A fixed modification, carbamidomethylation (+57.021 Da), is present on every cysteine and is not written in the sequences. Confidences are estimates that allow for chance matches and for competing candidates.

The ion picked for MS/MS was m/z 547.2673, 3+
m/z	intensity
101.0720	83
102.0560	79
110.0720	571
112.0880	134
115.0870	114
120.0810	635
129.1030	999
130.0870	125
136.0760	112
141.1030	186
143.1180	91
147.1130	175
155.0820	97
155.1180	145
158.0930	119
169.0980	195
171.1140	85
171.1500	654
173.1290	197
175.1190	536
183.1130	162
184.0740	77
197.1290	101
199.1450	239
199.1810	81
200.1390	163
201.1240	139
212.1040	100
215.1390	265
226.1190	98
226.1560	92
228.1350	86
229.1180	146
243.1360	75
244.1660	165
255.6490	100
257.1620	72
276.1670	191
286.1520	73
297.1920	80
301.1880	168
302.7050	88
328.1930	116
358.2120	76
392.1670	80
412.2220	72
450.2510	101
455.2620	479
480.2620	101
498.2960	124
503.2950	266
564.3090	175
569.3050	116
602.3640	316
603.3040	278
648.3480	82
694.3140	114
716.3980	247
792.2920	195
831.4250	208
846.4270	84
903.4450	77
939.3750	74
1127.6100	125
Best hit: [Gln->pyro-Glu]-QRS[Phospho]LEDFVVSLQR [confident]
Modified residues: cyclisation to pyroglutamate on the N-terminus and phosphorylation on S3 | Elemental formula: C68H111N20O25P | Calculated mass: 1638.7767 Da | Mass error: +2.1 ppm | Backbone bonds with an ion: 5 of 12 | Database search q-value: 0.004 | Protein match: Plasma membrane ATPase (pma-1, P07038) | Position in protein: 899-911 | Species: Neurospora crassa | Residues the ladder does not order: Q1-D6, S10-Q12
Assignments: 101.0720 imm. Q | 102.0560 imm. E | 112.0880 imm. R-NH3 | 120.0810 imm. F | 158.0930 y1-NH3 | 175.1190 y1 | 286.1520 y2-NH3 | 450.2510 b4-H3PO4 | 503.2950 y4 | 602.3640 y5 | 694.3140 b6-H3PO4 | 792.2920 b6 | 939.3750 b7

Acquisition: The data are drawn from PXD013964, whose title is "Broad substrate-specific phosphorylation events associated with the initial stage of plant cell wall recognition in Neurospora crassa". Sample organism: Neurospora crassa. Experimental condition: strain: FGSC 2489; genotype: wild type; medium: Vogel's salts, pre-grown on 2% sucrose; treatment: D-xylose; dose: 2 mM; time: 2 minute; extract: IMAC phosphopeptide enrichment. Proteolysis was carried out with trypsin. Acquisition instrument: Q Exactive.